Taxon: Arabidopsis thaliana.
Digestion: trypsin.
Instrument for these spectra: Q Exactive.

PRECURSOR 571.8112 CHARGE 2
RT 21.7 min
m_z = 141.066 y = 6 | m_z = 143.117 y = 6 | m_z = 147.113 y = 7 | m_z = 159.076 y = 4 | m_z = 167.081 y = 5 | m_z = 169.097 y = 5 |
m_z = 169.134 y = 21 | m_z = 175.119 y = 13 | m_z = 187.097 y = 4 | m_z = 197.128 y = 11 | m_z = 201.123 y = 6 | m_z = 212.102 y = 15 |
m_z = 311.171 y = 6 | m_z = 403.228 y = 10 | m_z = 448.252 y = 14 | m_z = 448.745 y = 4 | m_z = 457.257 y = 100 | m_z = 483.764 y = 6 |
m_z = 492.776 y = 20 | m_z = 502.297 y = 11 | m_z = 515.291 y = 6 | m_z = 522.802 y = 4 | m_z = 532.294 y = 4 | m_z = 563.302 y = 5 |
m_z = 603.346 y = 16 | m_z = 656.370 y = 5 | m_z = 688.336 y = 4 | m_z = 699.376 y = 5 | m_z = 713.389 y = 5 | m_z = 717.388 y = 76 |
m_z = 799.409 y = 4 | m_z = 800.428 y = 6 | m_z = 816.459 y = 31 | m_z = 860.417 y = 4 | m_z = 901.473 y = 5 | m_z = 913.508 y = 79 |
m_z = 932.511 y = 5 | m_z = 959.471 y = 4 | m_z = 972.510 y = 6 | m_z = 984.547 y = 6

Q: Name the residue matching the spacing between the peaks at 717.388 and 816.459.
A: The peaks are 99.071 apart, matching valine (V) with residue mass 99.068.

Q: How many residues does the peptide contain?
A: It has 11 residues.

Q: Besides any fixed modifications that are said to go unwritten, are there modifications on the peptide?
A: No modification to report.

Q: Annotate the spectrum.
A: 175.119: y1 +R; 403.228: y3 +VE; 502.297: y4 +V; 603.346: y5 +T; 717.388: y6 +N; 816.459: y7 +V; 913.508: y8 +P; 457.257: y8^2; 984.547: y9 +A; 492.776: y9^2; 159.076: b2 +AS; 699.376: y6-H2O; 448.252: y8-H2O^2; 448.745: y8-NH3^2; 141.066: b2-H2O; 212.102: b3-H2O; 563.302: precursor-NH3^2; 169.097: internal-AP; 169.134: internal-PV-CO; 197.128: internal-PV; 201.123: internal-TV; 311.171: internal-PVN

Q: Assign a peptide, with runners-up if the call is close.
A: ASAPVNTVVER, high

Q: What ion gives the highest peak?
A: The ion at m/z 457.257 is y8^2, corresponding to the last 8 residues (PVNTVVER), charge 2+.